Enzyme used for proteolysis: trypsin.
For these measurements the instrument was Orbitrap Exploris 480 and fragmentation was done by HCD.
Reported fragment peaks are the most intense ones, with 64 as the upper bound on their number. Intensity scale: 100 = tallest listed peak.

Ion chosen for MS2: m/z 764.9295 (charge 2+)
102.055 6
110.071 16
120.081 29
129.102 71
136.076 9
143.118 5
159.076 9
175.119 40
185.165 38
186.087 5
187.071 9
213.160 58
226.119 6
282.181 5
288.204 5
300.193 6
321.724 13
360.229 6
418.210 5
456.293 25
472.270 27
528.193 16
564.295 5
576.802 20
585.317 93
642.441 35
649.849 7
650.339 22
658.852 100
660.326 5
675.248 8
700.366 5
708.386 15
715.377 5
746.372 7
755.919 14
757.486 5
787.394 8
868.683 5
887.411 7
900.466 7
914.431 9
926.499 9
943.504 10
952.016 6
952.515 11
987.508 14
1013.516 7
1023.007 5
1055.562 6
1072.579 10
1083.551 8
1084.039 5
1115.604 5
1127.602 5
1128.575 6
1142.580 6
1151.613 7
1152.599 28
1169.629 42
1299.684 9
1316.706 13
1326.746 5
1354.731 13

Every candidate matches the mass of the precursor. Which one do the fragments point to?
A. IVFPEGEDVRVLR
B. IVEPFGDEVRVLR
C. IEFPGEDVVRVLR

Answer: A

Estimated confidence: 99%
Explained peaks:
102.06,Imm-E
120.08,Imm-F
159.08,int EG-CO
175.12,y1
185.17,a2
187.07,int EG
213.16,b2
288.20,y2
360.23,b3
472.27,y8++
528.19,int PEGED
576.80,y10-NH3++
585.32,y10++
642.44,y5
649.85,y11-H2O++
650.34,y11-NH3++
658.85,y11++
708.39,y12++
755.92,parent-H2O++
887.41,b8
926.50,y8-NH3
1072.58,y9
1142.58,b10
1151.61,y10-H2O
1152.60,y10-NH3
1169.63,y10
1316.71,y11
1326.75,a12
1354.73,b12